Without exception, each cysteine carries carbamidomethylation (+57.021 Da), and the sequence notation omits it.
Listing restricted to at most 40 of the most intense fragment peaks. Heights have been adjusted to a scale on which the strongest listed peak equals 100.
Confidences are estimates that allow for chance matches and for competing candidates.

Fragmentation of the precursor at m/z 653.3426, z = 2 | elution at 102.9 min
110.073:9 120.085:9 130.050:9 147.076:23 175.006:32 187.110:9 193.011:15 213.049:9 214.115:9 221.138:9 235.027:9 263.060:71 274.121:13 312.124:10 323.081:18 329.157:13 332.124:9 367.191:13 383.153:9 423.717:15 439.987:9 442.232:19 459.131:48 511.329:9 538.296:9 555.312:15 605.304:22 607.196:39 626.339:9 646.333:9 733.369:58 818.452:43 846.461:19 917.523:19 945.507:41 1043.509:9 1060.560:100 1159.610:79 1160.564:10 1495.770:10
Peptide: RGDLYQLVDVQ (prob. 0.99)
Mods: none | Monoisotopic mass: 1304.6725 Da | Mass error: -1.4 ppm | Share of listed intensity explained: 54% | Backbone bonds with an ion: 7 of 10 | Observed mass: 1304.671 Da | Specificity: one end was not made by the enzyme
Assigned peaks: y1 = 147.076, b3 = 329.157, b5 = 605.304, b6 = 733.369, b6^2 = 367.191, b7 = 846.461, b8 = 945.507, b9 = 1060.560, b10 = 1159.610, y1-NH3 = 130.050, y4-H2O = 442.232, y5-H2O = 555.312, b9-NH3 = 1043.509, a7 = 818.452, a8 = 917.523

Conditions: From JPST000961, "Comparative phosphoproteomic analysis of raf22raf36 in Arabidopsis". This sample is of Arabidopsis thaliana origin. The protein sample was treated with trypsin for digestion. The peptides were measured on TripleTOF 5600.